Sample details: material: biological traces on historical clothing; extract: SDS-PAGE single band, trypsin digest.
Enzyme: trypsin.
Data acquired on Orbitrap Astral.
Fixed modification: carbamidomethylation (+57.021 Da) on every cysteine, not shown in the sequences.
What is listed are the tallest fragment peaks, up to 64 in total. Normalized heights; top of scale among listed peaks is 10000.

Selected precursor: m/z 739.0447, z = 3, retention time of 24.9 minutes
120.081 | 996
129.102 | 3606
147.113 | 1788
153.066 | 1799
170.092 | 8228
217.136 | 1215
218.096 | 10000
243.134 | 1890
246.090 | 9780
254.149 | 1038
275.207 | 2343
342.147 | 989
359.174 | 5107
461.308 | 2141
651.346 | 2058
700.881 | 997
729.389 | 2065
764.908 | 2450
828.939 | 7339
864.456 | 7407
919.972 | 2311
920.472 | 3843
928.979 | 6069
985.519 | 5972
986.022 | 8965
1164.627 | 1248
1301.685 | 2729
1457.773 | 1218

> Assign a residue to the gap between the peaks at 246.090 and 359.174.
Measured gap 113.084 versus residue mass 113.084: a match to leucine or isoleucine (L/I).

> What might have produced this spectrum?
NMIEAGAAGVHFEDQLASVKK, secure, 99%

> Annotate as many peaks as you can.
147.113 -> y1+, 275.207 -> y2+, 461.308 -> y4+, 1164.627 -> y10+, 1301.685 -> y11+, 651.346 -> y11++, 700.881 -> y12++, 1457.773 -> y13+, 729.389 -> y13++, 764.908 -> y14++, 828.939 -> y16++, 864.456 -> y17++, 928.979 -> y18++, 985.519 -> y19++, 246.090 -> b2+, 359.174 -> b3+, 129.102 -> y1-H2O+, 919.972 -> y18-H2O++, 920.472 -> y18-NH3++, 342.147 -> b3-NH3+, 218.096 -> a2+, 243.134 -> int IE, 120.081 -> F immonium, 986.022 -> y19++ M+1

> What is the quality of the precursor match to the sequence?
The calculated m/z comes out at 739.0440, for an error of +0.9 ppm.

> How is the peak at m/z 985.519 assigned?
m/z 985.519 represents y19++, namely the last 19 residues (IEAGAAGVHFEDQLASVKK), charge 2+.